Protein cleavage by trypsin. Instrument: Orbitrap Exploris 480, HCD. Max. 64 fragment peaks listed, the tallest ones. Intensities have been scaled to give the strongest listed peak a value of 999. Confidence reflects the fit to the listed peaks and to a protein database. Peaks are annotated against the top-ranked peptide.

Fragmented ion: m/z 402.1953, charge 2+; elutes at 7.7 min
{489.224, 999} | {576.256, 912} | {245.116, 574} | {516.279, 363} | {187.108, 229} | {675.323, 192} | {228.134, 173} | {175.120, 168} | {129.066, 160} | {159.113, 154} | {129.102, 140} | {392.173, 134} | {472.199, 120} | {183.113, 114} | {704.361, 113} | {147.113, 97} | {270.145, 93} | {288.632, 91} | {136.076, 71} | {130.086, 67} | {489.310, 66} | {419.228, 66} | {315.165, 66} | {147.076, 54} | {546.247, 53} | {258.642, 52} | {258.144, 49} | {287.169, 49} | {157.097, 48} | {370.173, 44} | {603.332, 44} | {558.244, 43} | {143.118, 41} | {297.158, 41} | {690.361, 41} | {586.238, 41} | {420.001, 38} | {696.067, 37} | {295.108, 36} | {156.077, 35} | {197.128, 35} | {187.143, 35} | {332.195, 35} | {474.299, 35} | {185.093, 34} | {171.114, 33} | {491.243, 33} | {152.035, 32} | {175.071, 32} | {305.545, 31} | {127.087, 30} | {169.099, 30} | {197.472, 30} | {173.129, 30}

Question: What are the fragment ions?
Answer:
m/z 175.120: y(1) +R
m/z 392.173: y(3) +GC(+57.02)
m/z 489.224: y(4) +P
m/z 245.116: y(4)²⁺
m/z 576.256: y(5) +S
m/z 288.632: y(5)²⁺
m/z 675.323: y(6) +V
m/z 129.066: b(2) +GA
m/z 228.134: b(3) +V
m/z 315.165: b(4) +S
m/z 472.199: y(4)-NH3
m/z 558.244: y(5)-H2O
m/z 297.158: b(4)-H2O
m/z 287.169: a(4)
m/z 143.118: AV-CO internal
m/z 157.097: SP-CO internal
m/z 159.113: VS-CO internal
m/z 169.099: VS-H2O internal
m/z 171.114: AV internal
m/z 185.093: SP internal
m/z 187.108: VS internal
m/z 258.144: AVS internal

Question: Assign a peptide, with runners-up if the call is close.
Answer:
1. GAVSPGC(+57.02)R [confident, 98%]

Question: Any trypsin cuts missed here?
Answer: None were missed.

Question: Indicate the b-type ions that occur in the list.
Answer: b2, b3 and b4.

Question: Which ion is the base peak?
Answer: Ion: y(4). m/z: 489.224. Corresponds to the last 4 residues (PGCR), charge 1+.